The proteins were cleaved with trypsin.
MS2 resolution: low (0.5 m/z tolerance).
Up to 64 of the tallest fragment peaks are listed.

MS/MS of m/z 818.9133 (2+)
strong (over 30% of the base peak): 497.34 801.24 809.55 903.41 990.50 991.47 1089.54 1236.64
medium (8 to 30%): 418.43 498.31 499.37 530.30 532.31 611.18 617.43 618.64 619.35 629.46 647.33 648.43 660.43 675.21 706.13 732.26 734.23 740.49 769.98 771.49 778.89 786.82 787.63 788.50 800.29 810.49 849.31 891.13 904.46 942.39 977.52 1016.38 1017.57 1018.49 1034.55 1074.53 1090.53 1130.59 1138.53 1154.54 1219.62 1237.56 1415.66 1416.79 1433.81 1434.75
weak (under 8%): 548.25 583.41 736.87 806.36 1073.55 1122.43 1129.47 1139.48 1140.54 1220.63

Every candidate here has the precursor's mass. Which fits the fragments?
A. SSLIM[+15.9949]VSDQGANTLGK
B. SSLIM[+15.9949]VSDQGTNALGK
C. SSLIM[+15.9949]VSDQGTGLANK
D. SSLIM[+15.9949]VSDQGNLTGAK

A, which is SSLIM[+15.9949]VSDQGANTLGK. b and y ions matched in the spectrum: 19 for A, 16 for B, 15 for C and 15 for D.

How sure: 99%
Matched peaks: b5-H2O (530.30), y5 (532.31), b5 (548.25), a6 (619.35), b6 (647.33), b6 iso1 (648.43), y7 (660.43), y8 (788.50), precursor-H2O 2+ (809.55), b8 (849.31), y9 (903.41), y9 iso1 (904.46), b9 (977.52), y10 (990.50), y10 iso1 (991.47), b10 (1034.55), y11 (1089.54), y11 iso1 (1090.53), b12 (1219.62), b12 iso1 (1220.63), y12 (1236.64), y12 iso1 (1237.56), b14-H2O (1415.66), b14-H2O iso1 (1416.79), b14 (1433.81), b14 iso1 (1434.75)